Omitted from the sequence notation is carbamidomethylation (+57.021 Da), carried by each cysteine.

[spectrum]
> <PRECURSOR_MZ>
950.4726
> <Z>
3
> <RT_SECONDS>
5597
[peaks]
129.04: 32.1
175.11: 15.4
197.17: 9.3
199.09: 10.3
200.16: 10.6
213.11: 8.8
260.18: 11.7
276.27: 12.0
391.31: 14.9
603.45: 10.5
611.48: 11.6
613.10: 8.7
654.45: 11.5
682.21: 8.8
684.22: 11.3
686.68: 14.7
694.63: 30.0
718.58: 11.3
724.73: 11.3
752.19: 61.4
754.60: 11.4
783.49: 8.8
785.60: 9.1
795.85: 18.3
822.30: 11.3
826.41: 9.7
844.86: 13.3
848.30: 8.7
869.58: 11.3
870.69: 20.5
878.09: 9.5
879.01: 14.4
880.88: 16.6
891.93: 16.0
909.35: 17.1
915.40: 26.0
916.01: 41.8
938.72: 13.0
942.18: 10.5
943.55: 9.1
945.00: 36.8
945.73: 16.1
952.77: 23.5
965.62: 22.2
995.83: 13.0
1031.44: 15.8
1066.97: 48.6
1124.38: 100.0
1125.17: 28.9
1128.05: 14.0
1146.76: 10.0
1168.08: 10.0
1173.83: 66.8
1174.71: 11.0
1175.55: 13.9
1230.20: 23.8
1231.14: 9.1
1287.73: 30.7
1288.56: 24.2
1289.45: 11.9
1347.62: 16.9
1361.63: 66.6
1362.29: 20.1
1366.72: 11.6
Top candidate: KFDLVDAMVAAADDRVSDEDVAVIER
Estimated confidence: 0.99
Modified residues: none; Formula: C121H197N33O44S; Precursor error: +1.6 ppm; Intensity explained: 50%; Bonds covered: 14 of 25; Organism: Methylorubrum extorquens; Residues whose order the peaks leave open: A12-D13, R15-E25
Fragment ions: 175.11 = y1; 276.27 = b2; 391.31 = b3; 603.45 = b5; 694.63 = y12^2+; 718.58 = b6; 752.19 = y13^2+; 783.49 = y7-H2O; 844.86 = y15^2+; 880.88 = y16^2+; 916.01 = y17^2+; 965.62 = y18^2+; 1031.44 = y19^2+; 1066.97 = y20^2+; 1124.38 = y21^2+; 1173.83 = y22^2+; 1230.20 = y23^2+; 1287.73 = y24^2+; 1347.62 = b13; 1361.63 = y25^2+

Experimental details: Sample from Methylorubrum extorquens PA1. Protease: trypsin. Mass spectrometer: Orbitrap Fusion. Fragmentation method: HCD. Fragment m/z values are accurate only to about 0.5.